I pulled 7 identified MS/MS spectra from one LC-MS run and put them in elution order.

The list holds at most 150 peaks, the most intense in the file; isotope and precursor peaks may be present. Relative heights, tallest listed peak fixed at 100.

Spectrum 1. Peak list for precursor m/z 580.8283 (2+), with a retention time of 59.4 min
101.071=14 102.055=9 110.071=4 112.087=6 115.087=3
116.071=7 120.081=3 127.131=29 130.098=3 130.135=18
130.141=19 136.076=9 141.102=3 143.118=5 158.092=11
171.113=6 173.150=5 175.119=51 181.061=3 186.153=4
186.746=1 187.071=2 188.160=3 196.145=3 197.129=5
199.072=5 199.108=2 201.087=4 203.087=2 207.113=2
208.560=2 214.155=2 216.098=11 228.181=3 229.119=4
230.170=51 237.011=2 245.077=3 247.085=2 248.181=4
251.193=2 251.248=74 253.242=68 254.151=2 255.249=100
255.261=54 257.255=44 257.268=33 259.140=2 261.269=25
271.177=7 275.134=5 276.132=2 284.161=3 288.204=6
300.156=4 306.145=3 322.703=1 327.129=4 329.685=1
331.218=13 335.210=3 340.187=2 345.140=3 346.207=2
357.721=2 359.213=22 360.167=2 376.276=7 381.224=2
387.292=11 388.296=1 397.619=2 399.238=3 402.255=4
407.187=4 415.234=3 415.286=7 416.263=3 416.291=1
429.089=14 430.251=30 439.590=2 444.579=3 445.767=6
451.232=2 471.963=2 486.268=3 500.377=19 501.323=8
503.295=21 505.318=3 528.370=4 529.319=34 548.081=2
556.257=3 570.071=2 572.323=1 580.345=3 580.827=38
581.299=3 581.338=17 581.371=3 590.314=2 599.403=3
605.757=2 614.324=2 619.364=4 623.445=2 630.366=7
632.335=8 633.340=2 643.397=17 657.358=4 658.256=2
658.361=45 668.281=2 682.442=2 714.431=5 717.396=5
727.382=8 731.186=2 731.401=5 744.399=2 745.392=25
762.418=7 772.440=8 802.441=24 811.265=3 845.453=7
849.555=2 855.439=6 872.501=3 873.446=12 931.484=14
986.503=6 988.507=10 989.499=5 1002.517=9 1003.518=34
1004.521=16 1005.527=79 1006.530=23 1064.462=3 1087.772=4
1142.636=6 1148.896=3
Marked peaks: 175.12 -> y1, 288.20 -> y2, 416.26 -> y3, 503.30 -> y4, 632.34 -> y5, 731.40 -> y6, 802.44 -> y7, 359.21 -> b1, 430.25 -> b2, 529.32 -> b3, 658.36 -> b4, 745.39 -> b5, 873.45 -> b6, 158.09 -> y1-NH3, 271.18 -> y2-NH3, 399.24 -> y3-NH3, 486.27 -> y4-NH3, 614.32 -> y5-H2O, 727.38 -> b5-H2O, 855.44 -> b6-H2O, 331.22 -> a1, 402.26 -> a2, 501.32 -> a3, 630.37 -> a4, 717.40 -> a5, 845.45 -> a6, 580.83 -> parent^2+, 300.16 -> int. AVE, 327.13 -> int. ESQ-H2O, 345.14 -> int. ESQ, 101.07 -> imm Q, 102.06 -> imm E, 112.09 -> imm R-NH3, 230.17 -> cleaved tag, 127.13 -> reporter, 130.14 -> reporter, 130.14 -> reporter, 633.34 -> y5 M+1
Interpretation: [+229.1629]-EAVESQIR (confidence 0.99)
PTMs: a TMT 6/10/11-plex tag on the N-terminus; Formula: C46[13C]4H86N13[15N]O17; Residues the ladder does not order: none

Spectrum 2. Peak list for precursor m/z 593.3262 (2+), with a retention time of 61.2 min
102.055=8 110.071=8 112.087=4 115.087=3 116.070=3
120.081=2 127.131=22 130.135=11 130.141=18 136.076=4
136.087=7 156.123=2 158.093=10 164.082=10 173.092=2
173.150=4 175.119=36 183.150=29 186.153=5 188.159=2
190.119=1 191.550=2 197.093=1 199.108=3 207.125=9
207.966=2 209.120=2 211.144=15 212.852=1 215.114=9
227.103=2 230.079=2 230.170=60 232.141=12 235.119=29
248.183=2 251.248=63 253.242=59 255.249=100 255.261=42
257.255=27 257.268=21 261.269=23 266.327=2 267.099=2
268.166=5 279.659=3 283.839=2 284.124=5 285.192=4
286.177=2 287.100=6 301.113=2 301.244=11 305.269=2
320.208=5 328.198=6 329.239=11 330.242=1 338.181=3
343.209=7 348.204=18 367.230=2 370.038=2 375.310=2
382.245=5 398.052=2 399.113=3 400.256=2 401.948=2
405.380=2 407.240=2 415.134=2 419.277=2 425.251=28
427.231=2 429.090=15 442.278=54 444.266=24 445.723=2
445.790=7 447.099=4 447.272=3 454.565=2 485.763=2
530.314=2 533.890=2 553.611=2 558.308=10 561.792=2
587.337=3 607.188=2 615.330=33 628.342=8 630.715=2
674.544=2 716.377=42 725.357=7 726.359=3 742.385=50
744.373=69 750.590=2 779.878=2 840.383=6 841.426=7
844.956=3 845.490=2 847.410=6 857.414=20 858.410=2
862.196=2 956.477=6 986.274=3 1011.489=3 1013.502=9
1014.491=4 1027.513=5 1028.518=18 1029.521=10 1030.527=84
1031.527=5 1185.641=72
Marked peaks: 175.12 -> y1, 232.14 -> y2, 442.28 -> y4, 628.34 -> y6, 742.39 -> y7, 857.41 -> y8, 329.24 -> b1, 444.27 -> b2, 558.31 -> b3, 615.33 -> b4, 744.37 -> b5, 841.43 -> b6, 158.09 -> y1-NH3, 215.11 -> y2-NH3, 328.20 -> y3-NH3, 425.25 -> y4-NH3, 725.36 -> y7-NH3, 840.38 -> y8-NH3, 301.24 -> a1, 530.31 -> a3, 587.34 -> a4, 716.38 -> a5, 1185.64 -> parent, 268.17 -> int. PIG, 284.12 -> int. GEP, 287.10 -> int. DNG, 301.11 -> int. NGE, 102.06 -> imm E, 112.09 -> imm R-NH3, 230.17 -> cleaved tag, 127.13 -> reporter, 130.14 -> reporter, 130.14 -> reporter, 330.24 -> b1 M+1, 726.36 -> y7-NH3 M+1, 858.41 -> y8 M+1
Interpretation: [+229.1629]-VDNGEPIGR (confidence 0.99)
PTMs: a TMT 6/10/11-plex tag on the N-terminus; Formula: C47[13C]4H85N14[15N]O17; Residues the ladder does not order: none

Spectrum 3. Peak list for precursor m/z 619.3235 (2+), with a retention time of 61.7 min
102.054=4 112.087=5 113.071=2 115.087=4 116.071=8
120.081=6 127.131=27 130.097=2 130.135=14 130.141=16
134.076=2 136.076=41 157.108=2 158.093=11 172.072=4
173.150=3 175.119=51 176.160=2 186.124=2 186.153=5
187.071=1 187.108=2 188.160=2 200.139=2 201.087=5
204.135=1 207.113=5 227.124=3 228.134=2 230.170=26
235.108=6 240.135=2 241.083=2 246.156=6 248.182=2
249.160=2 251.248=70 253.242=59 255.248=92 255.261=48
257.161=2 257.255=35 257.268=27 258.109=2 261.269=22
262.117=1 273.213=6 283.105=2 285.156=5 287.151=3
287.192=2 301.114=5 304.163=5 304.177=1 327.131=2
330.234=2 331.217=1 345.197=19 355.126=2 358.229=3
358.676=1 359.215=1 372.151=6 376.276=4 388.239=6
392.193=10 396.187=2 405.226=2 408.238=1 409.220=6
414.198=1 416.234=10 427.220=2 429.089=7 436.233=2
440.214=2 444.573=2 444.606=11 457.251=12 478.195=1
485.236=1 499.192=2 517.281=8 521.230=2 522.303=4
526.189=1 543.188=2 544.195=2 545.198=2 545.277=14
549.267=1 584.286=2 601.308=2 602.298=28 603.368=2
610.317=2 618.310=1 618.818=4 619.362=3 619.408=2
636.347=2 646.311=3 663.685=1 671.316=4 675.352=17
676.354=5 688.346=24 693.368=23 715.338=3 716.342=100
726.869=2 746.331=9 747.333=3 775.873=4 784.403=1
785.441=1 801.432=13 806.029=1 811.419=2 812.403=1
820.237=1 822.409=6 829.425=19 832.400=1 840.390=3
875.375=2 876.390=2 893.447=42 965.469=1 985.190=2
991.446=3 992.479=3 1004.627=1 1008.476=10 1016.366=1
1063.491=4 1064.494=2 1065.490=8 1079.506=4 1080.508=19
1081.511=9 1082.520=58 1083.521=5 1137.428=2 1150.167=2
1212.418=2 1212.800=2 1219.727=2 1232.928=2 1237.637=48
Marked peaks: 175.12 -> y1, 246.16 -> y2, 409.22 -> y3, 522.30 -> y4, 636.35 -> y5, 693.37 -> y6, 822.41 -> y7, 893.45 -> y8, 345.20 -> b1, 416.23 -> b2, 545.28 -> b3, 602.30 -> b4, 716.34 -> b5, 829.43 -> b6, 157.11 -> y1-H2O, 158.09 -> y1-NH3, 392.19 -> y3-NH3, 584.29 -> b4-H2O, 811.42 -> b6-H2O, 812.40 -> b6-NH3, 388.24 -> a2, 517.28 -> a3, 688.35 -> a5, 801.43 -> a6, 610.32 -> parent-H2O^2+, 1237.64 -> parent, 258.11 -> int. AEG, 283.11 -> int. EGN-H2O, 285.16 -> int. GNI, 301.11 -> int. EGN, 372.15 -> int. AEGN, 414.20 -> int. EGNI, 102.05 -> imm E, 112.09 -> imm R-NH3, 136.08 -> imm Y, 230.17 -> cleaved tag, 127.13 -> reporter, 130.14 -> reporter, 130.14 -> reporter
Interpretation: [+229.1629]-DAEGNIYAR (confidence 0.99)
PTMs: a TMT 6/10/11-plex tag on the N-terminus; Formula: C50[13C]4H85N14[15N]O18; Residues the ladder does not order: none

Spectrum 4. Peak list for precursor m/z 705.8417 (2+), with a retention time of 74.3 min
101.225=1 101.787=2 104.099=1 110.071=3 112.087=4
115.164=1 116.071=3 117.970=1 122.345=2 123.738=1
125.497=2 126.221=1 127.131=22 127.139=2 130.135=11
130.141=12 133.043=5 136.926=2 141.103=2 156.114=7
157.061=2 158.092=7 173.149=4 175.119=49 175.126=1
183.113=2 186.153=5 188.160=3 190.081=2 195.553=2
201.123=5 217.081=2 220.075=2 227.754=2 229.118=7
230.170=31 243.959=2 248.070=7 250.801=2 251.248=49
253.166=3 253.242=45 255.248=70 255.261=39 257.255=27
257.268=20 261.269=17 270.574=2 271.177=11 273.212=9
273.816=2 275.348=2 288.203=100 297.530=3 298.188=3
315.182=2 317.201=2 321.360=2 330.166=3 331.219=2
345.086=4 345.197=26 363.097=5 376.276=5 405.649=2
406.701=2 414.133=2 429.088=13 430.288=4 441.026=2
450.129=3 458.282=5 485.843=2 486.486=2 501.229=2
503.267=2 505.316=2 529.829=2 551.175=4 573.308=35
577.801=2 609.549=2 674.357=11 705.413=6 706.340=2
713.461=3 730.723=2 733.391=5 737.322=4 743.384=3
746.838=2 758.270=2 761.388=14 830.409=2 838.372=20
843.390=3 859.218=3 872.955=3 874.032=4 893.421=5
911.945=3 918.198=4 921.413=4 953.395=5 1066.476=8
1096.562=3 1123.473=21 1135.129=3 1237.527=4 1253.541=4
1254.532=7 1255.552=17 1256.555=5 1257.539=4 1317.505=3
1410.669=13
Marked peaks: 175.12 -> y1, 288.20 -> y2, 737.32 -> y6, 838.37 -> y7, 953.40 -> y8, 1066.48 -> y9, 345.20 -> b1, 458.28 -> b2, 573.31 -> b3, 674.36 -> b4, 761.39 -> b5, 921.41 -> b6, 1123.47 -> b8, 158.09 -> y1-NH3, 271.18 -> y2-NH3, 743.38 -> b5-H2O, 317.20 -> a1, 430.29 -> a2, 733.39 -> a5, 893.42 -> a6, 1410.67 -> parent, 330.17 -> int. LDT, 345.09 -> int. C[+57.0215]SD-H2O, 363.10 -> int. C[+57.0215]SD, 450.13 -> int. SC[+57.0215]SD, 112.09 -> imm R-NH3, 133.04 -> imm C(cam), 230.17 -> cleaved tag, 127.13 -> reporter, 127.14 -> reporter, 130.14 -> reporter, 130.14 -> reporter
Interpretation: [+229.1629]-DLDTSC[+57.0215]SDIR (confidence 0.99)
PTMs: a TMT 6/10/11-plex tag on the N-terminus and carbamidomethylation on C6; Formula: C53[13C]4H96N15[15N]O23S; Residues the ladder does not order: S7-D8

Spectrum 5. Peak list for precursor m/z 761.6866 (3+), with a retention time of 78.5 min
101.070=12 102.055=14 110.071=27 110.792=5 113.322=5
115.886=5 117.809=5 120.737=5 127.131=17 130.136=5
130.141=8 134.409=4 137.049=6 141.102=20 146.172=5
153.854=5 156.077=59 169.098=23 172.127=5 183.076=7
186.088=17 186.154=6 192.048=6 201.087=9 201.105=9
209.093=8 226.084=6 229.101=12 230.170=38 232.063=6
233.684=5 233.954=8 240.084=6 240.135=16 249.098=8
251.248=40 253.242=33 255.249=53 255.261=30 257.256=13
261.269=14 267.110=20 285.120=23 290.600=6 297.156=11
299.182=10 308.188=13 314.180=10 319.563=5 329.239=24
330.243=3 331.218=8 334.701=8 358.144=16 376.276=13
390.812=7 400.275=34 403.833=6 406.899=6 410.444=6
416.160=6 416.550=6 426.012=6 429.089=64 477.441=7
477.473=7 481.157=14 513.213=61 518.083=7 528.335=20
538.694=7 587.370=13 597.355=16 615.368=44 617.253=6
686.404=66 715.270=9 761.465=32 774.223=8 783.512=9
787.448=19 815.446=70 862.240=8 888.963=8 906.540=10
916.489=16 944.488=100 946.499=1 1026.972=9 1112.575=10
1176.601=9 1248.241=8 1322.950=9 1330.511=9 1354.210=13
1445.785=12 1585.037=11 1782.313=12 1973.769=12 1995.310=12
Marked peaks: 156.08 -> y1, 285.12 -> y2, 416.16 -> y3, 513.21 -> y4, 329.24 -> b1, 400.28 -> b2, 528.34 -> b3, 615.37 -> b4, 686.40 -> b5, 815.45 -> b6, 944.49 -> b7, 1112.58 -> b9, 267.11 -> y2-H2O, 597.36 -> b4-H2O, 587.37 -> a4, 787.45 -> a6, 916.49 -> a7, 240.14 -> int. PAA, 297.16 -> int. PAAG, 358.14 -> int. EPM, 101.07 -> imm Q, 102.06 -> imm E, 110.07 -> imm H, 230.17 -> cleaved tag, 127.13 -> reporter, 130.14 -> reporter, 130.14 -> reporter, 330.24 -> b1 M+1
Interpretation: [+229.1629]-VAQSAEEPAAGQASDEPMEH (confidence 0.99)
PTMs: a TMT 6/10/11-plex tag on the N-terminus; Formula: C91[13C]4H148N25[15N]O37S; Residues the ladder does not order: P8-A9, A10-E16

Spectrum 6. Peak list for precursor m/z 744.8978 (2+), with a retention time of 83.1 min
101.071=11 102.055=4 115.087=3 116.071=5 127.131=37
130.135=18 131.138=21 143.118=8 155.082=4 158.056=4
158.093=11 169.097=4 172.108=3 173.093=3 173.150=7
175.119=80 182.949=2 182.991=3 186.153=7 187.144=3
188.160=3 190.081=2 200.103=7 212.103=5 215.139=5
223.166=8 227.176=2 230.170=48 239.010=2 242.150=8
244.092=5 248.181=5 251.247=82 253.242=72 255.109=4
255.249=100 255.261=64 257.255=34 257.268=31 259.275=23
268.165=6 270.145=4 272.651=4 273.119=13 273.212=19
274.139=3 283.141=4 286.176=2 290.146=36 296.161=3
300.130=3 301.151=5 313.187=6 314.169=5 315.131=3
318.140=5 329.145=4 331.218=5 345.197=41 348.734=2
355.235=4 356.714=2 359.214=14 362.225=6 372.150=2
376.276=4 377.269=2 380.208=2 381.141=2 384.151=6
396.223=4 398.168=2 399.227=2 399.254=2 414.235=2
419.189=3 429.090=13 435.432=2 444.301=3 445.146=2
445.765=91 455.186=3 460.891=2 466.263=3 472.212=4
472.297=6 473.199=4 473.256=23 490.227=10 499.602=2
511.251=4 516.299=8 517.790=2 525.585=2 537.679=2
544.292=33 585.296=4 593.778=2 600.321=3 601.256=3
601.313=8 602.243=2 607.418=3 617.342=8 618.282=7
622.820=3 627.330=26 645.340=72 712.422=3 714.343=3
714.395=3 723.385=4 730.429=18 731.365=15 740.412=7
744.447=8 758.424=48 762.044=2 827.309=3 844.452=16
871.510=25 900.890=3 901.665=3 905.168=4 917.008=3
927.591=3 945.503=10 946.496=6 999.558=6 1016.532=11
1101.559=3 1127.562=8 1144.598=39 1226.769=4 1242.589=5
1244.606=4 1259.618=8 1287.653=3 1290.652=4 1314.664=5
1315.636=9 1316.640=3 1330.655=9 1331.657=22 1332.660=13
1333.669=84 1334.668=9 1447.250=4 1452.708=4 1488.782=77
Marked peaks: 175.12 -> y1, 290.15 -> y2, 419.19 -> y3, 490.23 -> y4, 618.28 -> y5, 731.37 -> y6, 844.45 -> y7, 945.50 -> y8, 1016.53 -> y9, 1144.60 -> y10, 345.20 -> b1, 473.26 -> b2, 544.29 -> b3, 645.34 -> b4, 758.42 -> b5, 871.51 -> b6, 999.56 -> b7, 1314.66 -> b10, 158.09 -> y1-NH3, 273.12 -> y2-NH3, 472.21 -> y4-H2O, 473.20 -> y4-NH3, 601.26 -> y5-NH3, 714.34 -> y6-NH3, 1127.56 -> y10-NH3, 627.33 -> b4-H2O, 740.41 -> b5-H2O, 516.30 -> a3, 617.34 -> a4, 730.43 -> a5, 1488.78 -> parent, 268.17 -> int. ATI-H2O, 283.14 -> int. QAT-H2O, 286.18 -> int. ATI, 301.15 -> int. QAT, 313.19 -> int. LQA, 329.15 -> int. QAE, 355.24 -> int. ILQ, 414.24 -> int. QATI, 101.07 -> imm Q, 102.06 -> imm E, 230.17 -> cleaved tag, 127.13 -> reporter, 130.14 -> reporter, 131.14 -> reporter
Interpretation: [+229.1629]-DQATILQAEDR (confidence 0.99)
PTMs: a TMT 6/10/11-plex tag on the N-terminus; Formula: C59[13C]4H106N17[15N]O23; Residues the ladder does not order: none

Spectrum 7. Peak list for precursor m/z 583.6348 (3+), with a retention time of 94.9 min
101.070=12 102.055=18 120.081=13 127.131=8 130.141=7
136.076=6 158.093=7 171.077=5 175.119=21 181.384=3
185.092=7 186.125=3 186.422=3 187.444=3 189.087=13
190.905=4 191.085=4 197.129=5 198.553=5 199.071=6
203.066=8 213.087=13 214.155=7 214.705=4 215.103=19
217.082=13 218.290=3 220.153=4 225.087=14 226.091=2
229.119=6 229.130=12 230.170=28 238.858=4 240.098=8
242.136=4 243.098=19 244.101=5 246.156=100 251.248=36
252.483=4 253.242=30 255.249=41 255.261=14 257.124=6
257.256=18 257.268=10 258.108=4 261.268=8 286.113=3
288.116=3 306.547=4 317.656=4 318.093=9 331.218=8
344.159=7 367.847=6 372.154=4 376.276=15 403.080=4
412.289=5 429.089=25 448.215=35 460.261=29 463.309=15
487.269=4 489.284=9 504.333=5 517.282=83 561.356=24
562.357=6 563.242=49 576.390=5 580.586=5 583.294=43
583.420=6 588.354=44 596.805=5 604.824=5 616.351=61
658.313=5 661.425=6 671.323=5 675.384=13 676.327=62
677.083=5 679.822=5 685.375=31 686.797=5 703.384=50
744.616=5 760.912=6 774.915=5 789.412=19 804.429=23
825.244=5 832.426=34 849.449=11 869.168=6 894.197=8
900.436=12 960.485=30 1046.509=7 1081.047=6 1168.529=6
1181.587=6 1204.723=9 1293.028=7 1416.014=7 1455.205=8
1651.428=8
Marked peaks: 175.12 -> y1, 246.16 -> y2, 448.22 -> y4, 563.24 -> y5, 676.33 -> y6, 789.41 -> y7, 1046.51 -> y9, 331.22 -> b1, 460.26 -> b2, 517.28 -> b3, 616.35 -> b4, 703.38 -> b5, 832.43 -> b6, 960.49 -> b7, 158.09 -> y1-NH3, 229.13 -> y2-NH3, 344.16 -> y3-NH3, 658.31 -> y6-H2O, 900.44 -> y8-NH3, 685.38 -> b5-H2O, 489.28 -> a3, 588.35 -> a4, 675.38 -> a5, 804.43 -> a6, 189.09 -> int. SE-CO, 199.07 -> int. SE-H2O, 203.07 -> int. DS, 217.08 -> int. SE, 229.12 -> int. ID, 240.10 -> int. EQ-H2O, 258.11 -> int. EQ, 318.09 -> int. DSD, 101.07 -> imm Q, 102.06 -> imm E, 230.17 -> cleaved tag, 127.13 -> reporter, 130.14 -> reporter
Interpretation: [+229.1629]-TEGVSEQLIDSDAR (confidence 0.99)
PTMs: a TMT 6/10/11-plex tag on the N-terminus; Formula: C69[13C]4H122N19[15N]O29; Residues the ladder does not order: S11-D12

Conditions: Taxonomy: Cyprinodon variegatus. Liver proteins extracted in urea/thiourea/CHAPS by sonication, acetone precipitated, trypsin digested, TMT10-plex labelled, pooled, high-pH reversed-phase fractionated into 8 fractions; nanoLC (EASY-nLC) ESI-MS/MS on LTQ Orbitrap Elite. Sample details: run type: fraction series; material: liver; sex: male; TMT mix: 5 ethinyl estradiol 100 ng/L pools and 5 solvent control (DMSO) pools; time: 7 days exposure. Proteins were digested with trypsin. The instrument in this experiment was LTQ Orbitrap Elite.